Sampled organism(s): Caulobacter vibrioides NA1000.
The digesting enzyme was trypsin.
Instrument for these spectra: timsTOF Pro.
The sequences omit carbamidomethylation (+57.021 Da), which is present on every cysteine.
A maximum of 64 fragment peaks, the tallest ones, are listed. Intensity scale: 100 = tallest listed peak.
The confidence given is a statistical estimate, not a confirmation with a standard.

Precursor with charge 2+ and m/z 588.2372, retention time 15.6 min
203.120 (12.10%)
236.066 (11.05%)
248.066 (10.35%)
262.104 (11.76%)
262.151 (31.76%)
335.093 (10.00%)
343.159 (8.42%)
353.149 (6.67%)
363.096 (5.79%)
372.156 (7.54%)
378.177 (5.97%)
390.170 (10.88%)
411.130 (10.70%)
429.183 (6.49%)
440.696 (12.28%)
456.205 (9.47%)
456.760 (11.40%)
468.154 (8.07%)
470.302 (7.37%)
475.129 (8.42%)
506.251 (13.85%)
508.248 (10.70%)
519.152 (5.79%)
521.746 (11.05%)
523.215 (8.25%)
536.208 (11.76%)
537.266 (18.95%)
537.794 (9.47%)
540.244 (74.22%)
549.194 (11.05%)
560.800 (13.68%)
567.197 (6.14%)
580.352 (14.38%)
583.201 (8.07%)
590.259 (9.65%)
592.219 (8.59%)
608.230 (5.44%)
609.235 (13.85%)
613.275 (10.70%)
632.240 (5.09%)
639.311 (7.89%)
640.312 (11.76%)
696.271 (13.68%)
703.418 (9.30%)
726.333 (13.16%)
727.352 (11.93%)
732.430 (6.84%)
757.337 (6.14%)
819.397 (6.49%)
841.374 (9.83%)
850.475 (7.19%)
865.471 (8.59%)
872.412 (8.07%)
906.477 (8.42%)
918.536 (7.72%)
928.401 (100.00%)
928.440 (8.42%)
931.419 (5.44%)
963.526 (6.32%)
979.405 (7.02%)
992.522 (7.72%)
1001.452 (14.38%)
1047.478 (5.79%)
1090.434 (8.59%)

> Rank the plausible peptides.
SCSDSVYDSR (confidence 0.99)

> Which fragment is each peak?
248.066 (b2) | 262.151 (y2) | 363.096 (int(CSD)) | 519.152 (b5-H2O) | 523.215 (y4-NH3) | 536.208 (y9-NH3(2+)) | 540.244 (y4) | 639.311 (y5) | 726.333 (y6) | 841.374 (y7) | 928.401 (y8)

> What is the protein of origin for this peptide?
UvrABC system protein C (uvrC, Q9A4F3), residues 173 to 182.

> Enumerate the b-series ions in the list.
b2.